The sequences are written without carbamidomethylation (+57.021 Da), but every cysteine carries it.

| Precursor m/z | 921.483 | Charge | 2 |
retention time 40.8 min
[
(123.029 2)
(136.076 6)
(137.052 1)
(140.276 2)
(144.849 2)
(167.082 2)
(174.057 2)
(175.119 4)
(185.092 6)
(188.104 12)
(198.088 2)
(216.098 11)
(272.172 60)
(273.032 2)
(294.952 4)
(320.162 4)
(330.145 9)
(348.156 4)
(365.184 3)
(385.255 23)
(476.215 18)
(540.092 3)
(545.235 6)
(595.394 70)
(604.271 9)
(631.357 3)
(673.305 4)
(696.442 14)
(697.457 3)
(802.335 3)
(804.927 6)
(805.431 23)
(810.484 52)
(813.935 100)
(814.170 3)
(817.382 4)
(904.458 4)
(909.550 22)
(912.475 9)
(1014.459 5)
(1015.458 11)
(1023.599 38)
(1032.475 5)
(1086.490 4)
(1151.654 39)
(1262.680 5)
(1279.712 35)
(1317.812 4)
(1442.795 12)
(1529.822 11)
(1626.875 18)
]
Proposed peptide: NTPSYQQNVNTPILPR 99%
Mods: none | Formula: C80H128N24O26 | Theoretical neutral mass: 1840.9432 Da | Protein: Neutral cholesterol ester hydrolase 1 (NCEH1, Q6PIU2) | Position in protein: 230-245 | Taxon: Homo sapiens
Matched peaks: 136.076 [imm(Y)]; 167.082 [internal PS-18]; 175.119 [y1]; 185.092 [internal PS]; 188.104 [a2]; 198.088 [b2-18]; 216.098 [b2]; 272.172 [y2]; 330.145 [internal PSY-18]; 348.156 [internal PSY]; 385.255 [y3]; 476.215 [internal PSYQ]; 545.235 [b5-18]; 595.394 [y5]; 604.271 [internal PSYQQ]; 631.357 [y11-18^2]; 696.442 [y6]; 802.335 [b7-17]; 804.927 [y14-18^2]; 810.484 [y7]; 813.935 [y14^2]; 909.550 [y8]; 912.475 [parent-18^2]; 1014.459 [b9-18]; 1015.458 [b9-17]; 1023.599 [y9]; 1032.475 [b9]; 1151.654 [y10]; 1262.680 [y11-17]; 1279.712 [y11]; 1529.822 [y13]; 1626.875 [y14]

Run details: The biological source of the sample is Homo sapiens. Ions fragmented via HCD.